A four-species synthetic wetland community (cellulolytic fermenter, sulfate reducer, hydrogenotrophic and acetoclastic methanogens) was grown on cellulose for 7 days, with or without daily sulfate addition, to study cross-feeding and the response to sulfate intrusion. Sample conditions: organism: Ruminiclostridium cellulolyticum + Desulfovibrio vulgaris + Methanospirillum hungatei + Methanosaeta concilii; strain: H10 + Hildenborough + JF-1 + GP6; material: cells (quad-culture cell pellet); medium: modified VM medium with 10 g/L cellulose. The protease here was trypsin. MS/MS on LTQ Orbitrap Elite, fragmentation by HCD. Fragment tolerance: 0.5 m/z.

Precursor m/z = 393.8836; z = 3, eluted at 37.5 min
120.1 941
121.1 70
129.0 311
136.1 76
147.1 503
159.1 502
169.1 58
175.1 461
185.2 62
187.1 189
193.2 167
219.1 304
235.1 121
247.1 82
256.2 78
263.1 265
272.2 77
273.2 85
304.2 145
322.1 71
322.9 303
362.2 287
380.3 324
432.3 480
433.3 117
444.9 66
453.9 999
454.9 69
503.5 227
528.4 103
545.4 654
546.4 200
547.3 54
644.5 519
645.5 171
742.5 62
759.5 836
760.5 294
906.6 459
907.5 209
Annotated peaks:
304.2 y2
432.3 y3
545.4 y4
273.2 y4^2
644.5 y5
322.9 y5^2
759.5 y6
380.3 y6^2
906.6 y7
453.9 y7^2
528.4 y4-17
742.5 y6-17
444.9 y7-18^2
256.2 b3-18
147.1 a2
175.1 b2 or y1
503.5 y8^2 or b9^2
120.1 immonium F
433.3 y3+i
546.4 y4+i
645.5 y5+i
760.5 y6+i
907.5 y7+i
Best hit: SSVFDVLKER (very high)
Elemental formula: C52H86N14O17
Intensity explained: 75%
Cleavages seen: 6 of 9
Protein match: Tyrosine--tRNA ligase (tyrS, B8I3Z3)
Protein positions: 2-11
Species: Ruminiclostridium cellulolyticum
Observed mass: 1178.629 Da